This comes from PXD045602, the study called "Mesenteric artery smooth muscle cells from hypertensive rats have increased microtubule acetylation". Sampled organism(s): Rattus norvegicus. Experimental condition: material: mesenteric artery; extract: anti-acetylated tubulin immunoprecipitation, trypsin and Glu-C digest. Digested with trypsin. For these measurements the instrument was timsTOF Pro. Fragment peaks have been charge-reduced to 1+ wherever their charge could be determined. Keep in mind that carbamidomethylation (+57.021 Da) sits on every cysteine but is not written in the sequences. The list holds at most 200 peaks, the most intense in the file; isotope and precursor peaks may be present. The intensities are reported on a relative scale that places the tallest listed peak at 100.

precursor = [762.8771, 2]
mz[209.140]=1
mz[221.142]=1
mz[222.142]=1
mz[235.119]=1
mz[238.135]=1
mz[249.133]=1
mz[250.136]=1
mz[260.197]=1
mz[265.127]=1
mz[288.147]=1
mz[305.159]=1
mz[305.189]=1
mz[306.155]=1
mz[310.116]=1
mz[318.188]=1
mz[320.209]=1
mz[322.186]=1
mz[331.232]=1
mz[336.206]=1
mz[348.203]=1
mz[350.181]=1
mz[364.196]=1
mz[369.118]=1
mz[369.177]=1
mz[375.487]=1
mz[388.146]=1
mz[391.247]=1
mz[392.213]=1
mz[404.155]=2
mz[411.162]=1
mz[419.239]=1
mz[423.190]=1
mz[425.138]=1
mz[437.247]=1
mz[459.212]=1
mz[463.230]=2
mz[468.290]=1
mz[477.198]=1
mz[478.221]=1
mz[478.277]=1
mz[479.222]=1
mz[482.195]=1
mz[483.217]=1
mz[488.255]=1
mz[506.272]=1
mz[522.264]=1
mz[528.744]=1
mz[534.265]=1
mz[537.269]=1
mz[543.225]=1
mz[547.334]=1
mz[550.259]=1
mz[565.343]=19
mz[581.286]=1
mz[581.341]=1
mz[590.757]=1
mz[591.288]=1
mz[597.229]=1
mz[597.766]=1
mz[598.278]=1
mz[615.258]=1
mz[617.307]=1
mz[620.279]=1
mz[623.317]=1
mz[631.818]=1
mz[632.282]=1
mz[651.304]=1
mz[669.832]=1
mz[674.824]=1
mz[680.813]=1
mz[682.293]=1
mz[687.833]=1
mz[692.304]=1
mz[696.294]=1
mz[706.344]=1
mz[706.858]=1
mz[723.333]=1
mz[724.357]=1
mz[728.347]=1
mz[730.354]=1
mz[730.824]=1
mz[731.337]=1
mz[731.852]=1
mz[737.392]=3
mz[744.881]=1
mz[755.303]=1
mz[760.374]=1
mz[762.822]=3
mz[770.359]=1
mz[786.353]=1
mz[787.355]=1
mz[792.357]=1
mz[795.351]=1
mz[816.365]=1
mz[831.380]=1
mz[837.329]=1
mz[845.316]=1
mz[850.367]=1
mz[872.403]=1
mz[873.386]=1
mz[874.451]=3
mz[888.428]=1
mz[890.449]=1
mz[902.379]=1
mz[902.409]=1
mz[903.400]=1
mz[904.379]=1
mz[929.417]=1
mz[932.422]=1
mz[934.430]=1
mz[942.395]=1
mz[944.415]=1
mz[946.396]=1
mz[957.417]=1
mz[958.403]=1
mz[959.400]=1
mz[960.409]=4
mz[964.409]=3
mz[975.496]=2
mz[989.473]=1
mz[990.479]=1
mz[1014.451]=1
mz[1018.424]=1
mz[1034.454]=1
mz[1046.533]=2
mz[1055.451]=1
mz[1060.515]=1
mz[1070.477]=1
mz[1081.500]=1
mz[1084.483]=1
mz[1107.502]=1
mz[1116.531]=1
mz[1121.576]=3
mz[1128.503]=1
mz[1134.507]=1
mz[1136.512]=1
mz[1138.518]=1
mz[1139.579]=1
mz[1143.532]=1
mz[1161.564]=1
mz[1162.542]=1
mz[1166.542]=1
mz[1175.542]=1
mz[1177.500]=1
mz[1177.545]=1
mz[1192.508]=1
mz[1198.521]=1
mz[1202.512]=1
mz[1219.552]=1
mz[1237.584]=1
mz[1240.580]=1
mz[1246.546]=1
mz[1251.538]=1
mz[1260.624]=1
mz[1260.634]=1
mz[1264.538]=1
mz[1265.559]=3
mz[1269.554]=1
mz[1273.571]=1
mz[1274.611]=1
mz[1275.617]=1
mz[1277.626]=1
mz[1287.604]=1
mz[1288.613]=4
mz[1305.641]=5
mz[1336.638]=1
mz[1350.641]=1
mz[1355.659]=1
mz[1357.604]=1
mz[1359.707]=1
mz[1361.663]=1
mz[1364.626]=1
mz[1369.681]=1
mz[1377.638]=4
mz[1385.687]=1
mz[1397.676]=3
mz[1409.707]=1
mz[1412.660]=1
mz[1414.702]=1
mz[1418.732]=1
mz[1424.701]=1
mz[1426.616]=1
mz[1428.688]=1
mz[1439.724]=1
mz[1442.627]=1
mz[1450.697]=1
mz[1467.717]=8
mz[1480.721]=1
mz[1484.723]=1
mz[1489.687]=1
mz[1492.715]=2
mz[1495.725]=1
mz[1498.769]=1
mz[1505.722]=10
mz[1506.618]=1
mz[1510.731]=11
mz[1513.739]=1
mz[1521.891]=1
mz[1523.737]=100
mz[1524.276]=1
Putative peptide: (+27.99)-HVVDATHGDPHALK [strong]
Mods: formylation on the N-terminus; Calculated mass: 1523.7481 Da; Precursor mass error: -5.5 ppm; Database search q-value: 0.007; Protein's organism: Staphylococcus aureus; Measured neutral mass: 1523.740 Da; Order taken from the database: G8-D9, L13-K14
Fragment ions: {"260.197": "y2 +LK", "331.232": "y3 +A", "468.290": "y4 +H", "565.343": "y5 +P", "737.392": "y7 +GD", "874.451": "y8 +H", "975.496": "y9 +T", "488.255": "y9^2+", "1046.533": "y10 +A", "1161.564": "y11 +D", "581.286": "y11^2+", "1260.624": "y12 +V", "1359.707": "y13 +V", "265.127": "b2 +(+27.99)-HV", "364.196": "b3 +V", "479.222": "b4 +D", "550.259": "b5 +A", "651.304": "b6 +T", "960.409": "b9 +HGD", "597.766": "b11^2+ +PH", "1265.559": "b12 +A", "770.359": "b7-H2O", "942.395": "b9-H2O", "680.813": "b13-H2O^2+", "336.206": "a3", "522.264": "a5", "932.422": "a9"}